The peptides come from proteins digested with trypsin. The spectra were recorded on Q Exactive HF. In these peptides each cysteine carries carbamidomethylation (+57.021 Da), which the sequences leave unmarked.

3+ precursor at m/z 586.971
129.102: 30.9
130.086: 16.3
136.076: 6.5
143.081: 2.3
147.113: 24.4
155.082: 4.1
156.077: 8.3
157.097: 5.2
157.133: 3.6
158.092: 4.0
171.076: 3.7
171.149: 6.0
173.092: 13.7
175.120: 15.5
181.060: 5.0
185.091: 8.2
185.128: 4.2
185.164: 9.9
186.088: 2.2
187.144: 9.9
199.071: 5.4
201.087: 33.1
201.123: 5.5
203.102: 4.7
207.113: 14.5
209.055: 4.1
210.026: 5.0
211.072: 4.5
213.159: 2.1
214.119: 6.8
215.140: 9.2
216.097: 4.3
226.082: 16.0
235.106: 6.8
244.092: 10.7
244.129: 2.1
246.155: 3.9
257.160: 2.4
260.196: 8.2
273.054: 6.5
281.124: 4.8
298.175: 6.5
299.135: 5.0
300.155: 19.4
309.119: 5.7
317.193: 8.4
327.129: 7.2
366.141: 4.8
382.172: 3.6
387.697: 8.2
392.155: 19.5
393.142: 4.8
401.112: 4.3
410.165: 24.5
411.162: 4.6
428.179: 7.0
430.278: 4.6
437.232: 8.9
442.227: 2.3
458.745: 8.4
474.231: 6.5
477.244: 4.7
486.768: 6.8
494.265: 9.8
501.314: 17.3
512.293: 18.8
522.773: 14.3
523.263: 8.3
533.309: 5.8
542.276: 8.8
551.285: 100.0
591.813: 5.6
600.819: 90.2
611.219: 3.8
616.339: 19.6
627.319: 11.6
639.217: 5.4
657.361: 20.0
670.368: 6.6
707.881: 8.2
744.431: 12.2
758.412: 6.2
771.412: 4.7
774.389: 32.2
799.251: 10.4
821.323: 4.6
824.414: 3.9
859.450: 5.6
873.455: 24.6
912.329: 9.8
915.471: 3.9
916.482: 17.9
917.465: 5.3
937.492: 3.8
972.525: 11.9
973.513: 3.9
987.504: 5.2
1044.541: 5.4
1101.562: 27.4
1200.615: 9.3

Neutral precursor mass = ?
Applying (m/z − 1.00728) × 3 yields 1757.891 Da.

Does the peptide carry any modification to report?
No.

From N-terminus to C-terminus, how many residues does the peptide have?
18 amino acid residues.

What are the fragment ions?
| m/z | ion |
|---|---|
| 175.120 | y1 |
| 246.155 | y2 |
| 317.193 | y3 |
| 430.278 | y4 |
| 501.314 | y5 |
| 616.339 | y6 |
| 744.431 | y7 |
| 916.482 | y9 |
| 458.745 | y9++ |
| 494.265 | y10++ |
| 1044.541 | y11 |
| 522.773 | y11++ |
| 1101.562 | y12 |
| 551.285 | y12++ |
| 600.819 | y13++ |
| 657.361 | y14++ |
| 707.881 | y15++ |
| 758.412 | y16++ |
| 244.092 | b2 |
| 158.092 | y1-NH3 |
| 542.276 | y12-H2O++ |
| 591.813 | y13-H2O++ |
| 226.082 | b2-H2O |
| 327.129 | b3-H2O |
| 428.179 | b4-H2O |
| 216.097 | a2 |
| 129.102 | int VG-CO |
| 143.081 | int AA |
| 157.097 | int VG |
| 157.133 | int AI-CO |
| 185.091 | int TT-H2O |
| 185.128 | int AI |
| 185.164 | int IV-CO |
| 186.088 | int GGA |
| 187.144 | int TI-CO |
| 203.102 | int TT |
| 213.159 | int IV |
| 214.119 | int VGG |
| 215.140 | int TI |
| 244.129 | int DK |
| 300.155 | int DAI |

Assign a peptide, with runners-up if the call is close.
ENTTIVGGAGDKDAIAAR [high, 99%]

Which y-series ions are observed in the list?
y1, y2, y3, y4, y5, y6, y7, y9, y10, y11, y12, y13, y14, y15 and y16.

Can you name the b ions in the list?
b2.

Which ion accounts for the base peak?
The peak at m/z 551.285 is the ion y12++, which here means the last 12 residues (GGAGDKDAIAAR), charge 2+.